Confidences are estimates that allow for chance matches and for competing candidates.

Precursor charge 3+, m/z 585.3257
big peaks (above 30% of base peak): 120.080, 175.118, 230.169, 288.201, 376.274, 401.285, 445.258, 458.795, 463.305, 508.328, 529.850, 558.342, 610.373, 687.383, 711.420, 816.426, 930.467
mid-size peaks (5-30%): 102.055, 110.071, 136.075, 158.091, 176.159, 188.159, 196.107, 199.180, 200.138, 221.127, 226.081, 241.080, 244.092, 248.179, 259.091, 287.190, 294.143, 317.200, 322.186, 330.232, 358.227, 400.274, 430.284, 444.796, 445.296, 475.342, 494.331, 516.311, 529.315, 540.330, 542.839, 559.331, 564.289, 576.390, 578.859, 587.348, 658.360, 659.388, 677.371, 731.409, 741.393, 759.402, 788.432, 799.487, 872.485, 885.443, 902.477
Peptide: (+229.16)-QSLEENITFSK(+229.16) (confidence 0.99)
Molecular formula: C72[13C]8H130N16[15N]2O25
Calculated mass: 1752.9664 Da
Error: -6.3 ppm
Share of listed intensity explained: 54%
Bonds covered: 10 of 10
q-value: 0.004
From protein: Hyaluronan mediated motility receptor (Hmmr, Q00547)
Location: 274-284
Peak labels: 230.169 -> intact tag | 376.274 -> y1+ | 463.305 -> y2+ | 610.373 -> y3+ | 687.383 -> b4+ | 930.467 -> b6+ | 120.080 -> imm(F) | 711.420 -> y4+ | 816.426 -> b5+ | 558.342 -> b3+ | 445.258 -> b2+ | 102.055 -> imm(E) | 358.227 -> b1+ | 226.081 -> internal-EN-H2O | 241.080 -> internal-EE-H2O | 788.432 -> a5+ | 445.296 -> y2-H2O+ | 259.091 -> internal-EE | 902.477 -> a6+ | 330.232 -> a1+ | 540.330 -> b3-H2O+ | 659.388 -> a4+ | 244.092 -> internal-EN

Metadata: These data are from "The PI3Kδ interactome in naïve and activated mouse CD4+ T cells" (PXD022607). organism=Mus musculus. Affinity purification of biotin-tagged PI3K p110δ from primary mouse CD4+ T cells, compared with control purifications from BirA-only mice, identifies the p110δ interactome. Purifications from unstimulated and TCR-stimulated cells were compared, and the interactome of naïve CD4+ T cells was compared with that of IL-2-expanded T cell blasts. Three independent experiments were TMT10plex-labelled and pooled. Sample conditions: material: CD4+ T cell blasts; extract: streptavidin affinity purification; mixed: p110δ-AviTag vs control pull-down, unstimulated vs TCR-stimulated. Cleaved with trypsin. Instrument and fragmentation method: Q Exactive Plus, HCD.